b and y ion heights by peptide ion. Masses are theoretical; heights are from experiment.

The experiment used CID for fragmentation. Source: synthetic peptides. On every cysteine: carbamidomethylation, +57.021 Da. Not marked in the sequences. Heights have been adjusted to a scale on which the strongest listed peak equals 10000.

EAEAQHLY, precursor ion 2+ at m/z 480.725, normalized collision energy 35
779.3682 -- 1400 (b7)
760.3624 -- 2300 (y6)
666.2842 -- 300 (b6)
631.3198 -- 10000 (y5)
560.2827 -- 9199 (y4)
529.2253 -- 200 (b5)
432.2242 -- 9102 (y3)
416.2034 -- 300 (y7 2+)
401.1667 -- 300 (b4)
390.1878 -- 1100 (b7 2+)
380.6848 -- 3201 (y6 2+)
333.6457 -- 200 (b6 2+)
330.1296 -- 500 (b3)
316.1635 -- 400 (y5 2+)
295.1652 -- 1200 (y2)
201.0870 -- 2500 (b2)
182.0812 -- 5698 (y1)

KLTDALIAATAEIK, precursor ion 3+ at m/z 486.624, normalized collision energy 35
897.5404 -- 100 (b9)
826.5033 -- 1100 (b8)
816.4825 -- 600 (y8)
755.4662 -- 3501 (b7)
703.3985 -- 5000 (y7)
665.3848 -- 500 (y13 2+)
656.3796 -- 1600 (b13 2+)
642.3821 -- 7300 (b6)
632.3614 -- 4500 (y6)
608.8428 -- 800 (y12 2+)
599.8375 -- 700 (b12 2+)
561.3243 -- 3899 (y5)
558.3190 -- 600 (y11 2+)
535.3162 -- 600 (b11 2+)
529.2980 -- 900 (b5)
500.8055 -- 400 (y10 2+)
499.7977 -- 1801 (b10 2+)
465.2870 -- 9702 (y9 2+)
460.2766 -- 3301 (y4)
458.2609 -- 3101 (b4)
449.2738 -- 5898 (b9 2+)
413.7553 -- 10000 (b8 2+)
408.7449 -- 6099 (y8 2+)
389.2395 -- 1000 (y3)
378.2367 -- 5801 (b7 2+)
352.2029 -- 2100 (y7 2+)
343.2340 -- 2900 (b3)
321.6947 -- 500 (b6 2+)
316.6843 -- 900 (y6 2+)
281.1658 -- 300 (y5 2+)
260.1969 -- 800 (y2)
242.1863 -- 400 (b2)
229.6341 -- 100 (b4 2+)
147.1128 -- 100 (y1)

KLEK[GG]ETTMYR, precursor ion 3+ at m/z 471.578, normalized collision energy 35
843.4570 -- 500 (b6)
800.3607 -- 500 (y6)
742.4094 -- 1700 (b5)
671.3181 -- 3301 (y5)
642.8163 -- 2000 (y9 2+)
619.8079 -- 300 (b9 2+)
613.3668 -- 700 (b4)
586.2742 -- 700 (y8 2+)
570.2704 -- 10000 (y4)
538.2762 -- 1000 (b8 2+)
521.7529 -- 1600 (y7 2+)
469.2228 -- 100 (y3)
422.2322 -- 7700 (b6 2+)
400.6840 -- 200 (y6 2+)
371.2289 -- 5400 (b3)
338.1823 -- 3799 (y2)
336.1627 -- 1100 (y5 2+)
307.1870 -- 800 (b4 2+)
285.6389 -- 1200 (y4 2+)
242.1863 -- 900 (b2)
235.1150 -- 200 (y3 2+)
175.1190 -- 1300 (y1)

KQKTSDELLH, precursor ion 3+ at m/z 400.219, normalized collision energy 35
814.3941 -- 833 (y7)
626.3144 -- 1666 (y5)
535.7775 -- 6665 (y9 2+)
522.2902 -- 6665 (b9 2+)
511.2875 -- 5000 (y4)
471.7482 -- 2500 (y8 2+)
465.7482 -- 1666 (b8 2+)
385.2558 -- 4167 (b3)
382.2449 -- 8335 (y3)
344.6848 -- 3333 (b6 2+)
313.6609 -- 833 (y5 2+)
269.1608 -- 3333 (y2)
257.1608 -- 1666 (b2)
156.0768 -- 10000 (y1)

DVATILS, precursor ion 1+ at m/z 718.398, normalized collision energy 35
613.3555 -- 10000 (b6)
603.3712 -- 200 (y6)
504.3028 -- 300 (y5)
500.2715 -- 4099 (b5)
433.2657 -- 400 (y4)
387.1874 -- 800 (b4)
286.1397 -- 200 (b3)
215.1026 -- 200 (b2)

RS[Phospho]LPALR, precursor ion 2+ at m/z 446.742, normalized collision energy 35
736.3753 -- 1700 (y6)
718.3647 -- 5498 (b6)
605.2807 -- 1899 (b5)
569.3770 -- 9199 (y5)
456.2929 -- 10000 (y4)
437.1908 -- 8999 (b3)
368.6913 -- 900 (y6 2+)
359.2401 -- 900 (y3)
324.1068 -- 7202 (b2)
303.1440 -- 200 (b5 2+)
288.2030 -- 1200 (y2)
228.6501 -- 300 (y4 2+)
175.1190 -- 7700 (y1)

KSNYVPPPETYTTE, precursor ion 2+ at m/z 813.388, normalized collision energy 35
1377.6685 -- 200 (b12)
1276.6208 -- 400 (b11)
1133.5361 -- 200 (y10)
1113.5575 -- 100 (b10)
1034.4677 -- 10000 (y9)
1012.5098 -- 100 (b9)
937.4149 -- 500 (y8)
840.3622 -- 100 (y7)
786.4145 -- 200 (b7)
739.8618 -- 1100 (b13 2+)
689.3617 -- 700 (b6)
614.2668 -- 100 (y5)
592.3090 -- 7300 (b5)

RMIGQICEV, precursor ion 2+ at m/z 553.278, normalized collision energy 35
988.4703 -- 1300 (b8)
859.4277 -- 3401 (b7)
818.4077 -- 600 (y7)
705.3236 -- 1100 (y6)
699.3970 -- 6602 (b6)
648.3021 -- 100 (y5)
586.3130 -- 3301 (b5)
520.2436 -- 2400 (y4)
494.7388 -- 10000 (b8 2+)
458.2544 -- 300 (b4)
430.2175 -- 800 (b7 2+)
407.1595 -- 4399 (y3)
401.2329 -- 1801 (b3)
350.2021 -- 300 (b6 2+)
288.1489 -- 500 (b2)
247.1288 -- 700 (y2)
229.6308 -- 200 (b4 2+)

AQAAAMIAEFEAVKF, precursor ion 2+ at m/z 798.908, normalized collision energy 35
1397.7134 -- 600 (y13)
1326.6763 -- 300 (y12)
1303.6351 -- 10000 (b13)
1255.6392 -- 600 (y11)
1204.5667 -- 1200 (b12)
1184.6021 -- 1000 (y10)
1133.5295 -- 900 (b11)
1053.5615 -- 1200 (y9)
1004.4870 -- 900 (b10)
940.4775 -- 2200 (y8)
869.4404 -- 1300 (y7)
857.4186 -- 1000 (b9)
763.3896 -- 200 (y14 2+)
740.3978 -- 900 (y6)
728.3760 -- 1200 (b8)
716.3687 -- 3401 (b14 2+)
699.3603 -- 200 (y13 2+)
663.8417 -- 300 (y12 2+)
657.3389 -- 1700 (b7)
593.3293 -- 900 (y5)
544.2548 -- 700 (b6)
527.2844 -- 200 (y9 2+)
464.2867 -- 700 (y4)
413.2143 -- 300 (b5)
393.2496 -- 300 (y3)
342.1772 -- 200 (b4)
294.1812 -- 3601 (y2)
271.1401 -- 200 (b3)

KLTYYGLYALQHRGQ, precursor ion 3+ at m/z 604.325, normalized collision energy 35
1186.6506 -- 100 (b10)
1073.5667 -- 700 (b9)
1002.5295 -- 300 (b8)
972.5010 -- 400 (y8)
841.9361 -- 9600 (y14 2+)
839.4662 -- 600 (b7)
832.9490 -- 8398 (b14 2+)
809.4377 -- 1100 (y7)
804.4383 -- 300 (b13 2+)
785.3940 -- 10000 (y13 2+)
738.4006 -- 1100 (y6)
734.8702 -- 2000 (y12 2+)
726.3821 -- 800 (b6)
669.3607 -- 400 (b5)
653.3386 -- 1100 (y11 2+)
625.3165 -- 1801 (y5)
593.8290 -- 1801 (b10 2+)
571.8069 -- 900 (y10 2+)
543.2961 -- 400 (y9 2+)
537.2869 -- 700 (b9 2+)
506.2973 -- 400 (b4)
501.7684 -- 500 (b8 2+)
497.2579 -- 2200 (y4)
486.7541 -- 700 (y8 2+)
405.2225 -- 600 (y7 2+)
369.7039 -- 400 (y6 2+)
363.6947 -- 200 (b6 2+)
360.1990 -- 500 (y3)
343.2340 -- 400 (b3)
313.1619 -- 200 (y5 2+)
253.6523 -- 100 (b4 2+)
249.1326 -- 200 (y4 2+)
242.1863 -- 300 (b2)

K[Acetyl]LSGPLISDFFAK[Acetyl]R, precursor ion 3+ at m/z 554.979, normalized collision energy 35
1100.5986 -- 900 (b10)
1025.5415 -- 100 (y8)
953.5302 -- 2600 (b9)
912.4574 -- 2800 (y7)
838.5033 -- 300 (b8)
825.4254 -- 2000 (y6)
751.4713 -- 5200 (b7)
744.9085 -- 7402 (b13 2+)
710.3984 -- 5298 (y5)
690.3695 -- 2000 (y12 2+)
659.8557 -- 4399 (b12 2+)
646.8535 -- 400 (y11 2+)
638.3872 -- 4199 (b6)
624.3372 -- 5098 (b11 2+)
618.3428 -- 400 (y10 2+)
569.8164 -- 700 (y9 2+)
563.3300 -- 7300 (y4)
525.3031 -- 2400 (b5)
513.2744 -- 2900 (y8 2+)
477.2687 -- 3799 (b9 2+)
456.7323 -- 4199 (y7 2+)
428.2504 -- 500 (b4)
419.7553 -- 10000 (b8 2+)
416.2616 -- 7100 (y3)
413.2163 -- 400 (y6 2+)
376.2393 -- 8501 (b7 2+)
371.2289 -- 1100 (b3)
355.7029 -- 3301 (y5 2+)
345.2245 -- 2900 (y2)
319.6972 -- 200 (b6 2+)
284.1969 -- 1000 (b2)
282.1686 -- 900 (y4 2+)
263.1552 -- 300 (b5 2+)
186.1181 -- 500 (b3 2+)
175.1190 -- 1100 (y1)
173.1159 -- 300 (y2 2+)

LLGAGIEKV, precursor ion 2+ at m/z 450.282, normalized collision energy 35
786.4720 -- 400 (y8)
782.4771 -- 900 (b8)
673.3879 -- 10000 (y7)
654.3821 -- 700 (b7)
616.3665 -- 300 (y6)
545.3293 -- 1300 (y5)
525.3395 -- 600 (b6)
488.3079 -- 300 (y4)
412.2554 -- 500 (b5)
393.7396 -- 200 (y8 2+)
391.7422 -- 800 (b8 2+)
375.2238 -- 700 (y3)
355.2340 -- 700 (b4)
284.1969 -- 400 (b3)
246.1812 -- 700 (y2)
227.1754 -- 3000 (b2)

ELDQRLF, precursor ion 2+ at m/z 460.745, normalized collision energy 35
755.4046 -- 1731 (b6)
678.3569 -- 4807 (y5)
642.3206 -- 1346 (b5)
563.3300 -- 2500 (y4)
435.2714 -- 6152 (y3)
396.2242 -- 769 (y6 2+)
378.2060 -- 1154 (b6 2+)
358.1609 -- 385 (b3)
339.6821 -- 8076 (y5 2+)
279.1703 -- 3269 (y2)
243.1339 -- 1154 (b2)
166.0863 -- 10000 (y1)